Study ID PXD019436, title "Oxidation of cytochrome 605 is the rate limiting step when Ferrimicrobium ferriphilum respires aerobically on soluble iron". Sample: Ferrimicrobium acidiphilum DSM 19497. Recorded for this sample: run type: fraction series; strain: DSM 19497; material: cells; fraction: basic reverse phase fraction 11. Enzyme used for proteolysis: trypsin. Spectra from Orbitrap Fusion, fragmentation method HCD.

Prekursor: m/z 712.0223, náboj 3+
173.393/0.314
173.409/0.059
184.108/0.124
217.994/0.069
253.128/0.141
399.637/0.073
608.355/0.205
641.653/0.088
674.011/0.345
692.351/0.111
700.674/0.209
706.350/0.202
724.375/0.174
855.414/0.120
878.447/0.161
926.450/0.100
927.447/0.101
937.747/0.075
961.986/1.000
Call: NPPAGSYHLGTIAMANTGKPH (prob. 90%)
Mods: none | Elemental formula: C93H144N28O28S | Calculated mass: 2133.0426 Da | Mass error: +1.2 ppm | Share of listed intensity explained: 65% | Bonds covered: 6 of 20 | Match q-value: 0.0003 | Protein's organism: Ferrimicrobium acidiphilum
Fragment ions: [(253.128, "y(2)"), (724.375, "y(7)"), (855.414, "y(8)"), (926.450, "y(9)"), (961.986, "y(19)^2"), (641.653, "y(19)^3"), (674.011, "y(20)^3"), (184.108, "a(2)"), (706.350, "precursor-NH3^3"), (927.447, "y(9) 13C")]